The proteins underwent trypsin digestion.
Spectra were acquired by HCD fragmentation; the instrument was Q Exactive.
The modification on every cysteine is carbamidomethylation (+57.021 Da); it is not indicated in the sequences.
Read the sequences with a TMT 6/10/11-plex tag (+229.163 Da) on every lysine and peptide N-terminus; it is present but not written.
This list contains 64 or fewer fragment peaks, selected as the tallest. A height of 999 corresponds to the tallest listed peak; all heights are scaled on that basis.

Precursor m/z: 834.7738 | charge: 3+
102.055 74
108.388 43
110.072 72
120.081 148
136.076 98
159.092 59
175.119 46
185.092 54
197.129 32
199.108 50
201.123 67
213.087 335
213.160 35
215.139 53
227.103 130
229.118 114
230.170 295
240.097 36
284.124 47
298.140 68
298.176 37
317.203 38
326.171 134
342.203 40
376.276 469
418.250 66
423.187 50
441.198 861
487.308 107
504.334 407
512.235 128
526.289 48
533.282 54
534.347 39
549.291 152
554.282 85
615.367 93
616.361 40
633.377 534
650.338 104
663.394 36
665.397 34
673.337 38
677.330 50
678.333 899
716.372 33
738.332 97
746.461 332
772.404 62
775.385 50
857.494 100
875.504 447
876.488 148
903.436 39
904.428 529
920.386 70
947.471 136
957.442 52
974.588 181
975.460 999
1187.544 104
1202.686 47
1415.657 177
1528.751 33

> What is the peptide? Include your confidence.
{"STMEPEAPDLDLVEIEQK": 0.99}

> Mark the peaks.
102.06 is immonium E; 185.09 is PD-CO internal; 199.11 is EP-CO internal; 201.12 is DL-CO internal; 213.09 is PD internal; 213.16 is LV internal; 227.10 is EP internal; 229.12 is DL internal; 230.17 is tag ion; 284.12 is APD internal; 298.14 is PEA internal; 317.20 is b(1); 326.17 is PDL internal; 342.20 is LDL internal; 376.28 is y(1); 418.25 is b(2); 441.20 is PDLD internal; 487.31 is y(2)-NH3; 504.33 is y(2); 549.29 is b(3); 554.28 is PDLDL internal; 615.37 is y(3)-H2O; 633.38 is y(3); 650.34 is a(4); 678.33 is b(4); 746.46 is y(4); 775.39 is b(5); 857.49 is y(5)-H2O; 875.50 is y(5); 904.43 is b(6); 947.47 is a(7); 975.46 is b(7); 1187.54 is b(9); 1202.69 is y(8); 1415.66 is b(11); 1528.75 is b(12)

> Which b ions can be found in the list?
b1, b2, b3, b4, b5, b6, b7, b9, b11 and b12.

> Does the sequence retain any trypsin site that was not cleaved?
Missed cleavages: none.